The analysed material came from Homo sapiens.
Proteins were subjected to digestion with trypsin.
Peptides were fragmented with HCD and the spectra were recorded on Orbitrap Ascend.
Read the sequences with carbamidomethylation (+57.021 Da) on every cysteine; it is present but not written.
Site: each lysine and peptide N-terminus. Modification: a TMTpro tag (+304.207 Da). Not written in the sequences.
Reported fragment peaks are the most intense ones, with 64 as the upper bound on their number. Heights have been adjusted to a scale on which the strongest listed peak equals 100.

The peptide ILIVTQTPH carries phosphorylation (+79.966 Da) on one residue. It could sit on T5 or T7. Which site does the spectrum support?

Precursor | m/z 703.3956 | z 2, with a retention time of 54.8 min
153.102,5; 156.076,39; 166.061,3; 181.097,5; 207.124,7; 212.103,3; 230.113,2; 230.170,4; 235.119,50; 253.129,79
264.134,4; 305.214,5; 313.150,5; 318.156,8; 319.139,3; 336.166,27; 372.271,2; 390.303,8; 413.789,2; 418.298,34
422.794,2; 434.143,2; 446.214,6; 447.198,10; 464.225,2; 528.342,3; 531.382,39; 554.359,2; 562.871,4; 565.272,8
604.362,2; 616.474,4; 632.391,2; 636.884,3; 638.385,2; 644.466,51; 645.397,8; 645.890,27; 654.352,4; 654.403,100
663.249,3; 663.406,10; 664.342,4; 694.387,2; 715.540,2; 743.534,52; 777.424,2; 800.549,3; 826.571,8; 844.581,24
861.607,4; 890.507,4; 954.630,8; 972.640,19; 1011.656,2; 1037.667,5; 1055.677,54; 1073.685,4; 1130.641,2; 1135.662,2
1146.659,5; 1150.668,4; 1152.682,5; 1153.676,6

The position is T7, as in ILIVTQT(+79.97)PH. y3 at 434.143, b5 at 844.581 and b6 at 972.640 will fit T7 but will not fit T5.

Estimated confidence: secure
Peaks accounted for: y1 at 156.076, y2 at 253.129, y3 at 434.143, y5 at 663.249, b1 at 418.298, b2 at 531.382, b3 at 644.466, b4 at 743.534, b5 at 844.581, b6 at 972.640, y2-18 at 235.119, y3-98 at 336.166, y4-98 at 464.225, y5-98 at 565.272, y6-98 at 664.342, y7-98 at 777.424, y8-98 at 890.507, b5-18 at 826.571, b6-18 at 954.630, b7-98 at 1055.677, a1 at 390.303, a3 at 616.474, a4 at 715.540, precursor-98^2 at 654.403, precursor-18^2 at 694.387, internal-TQ-18 at 212.103, internal-TQ at 230.113, tag ion at 305.214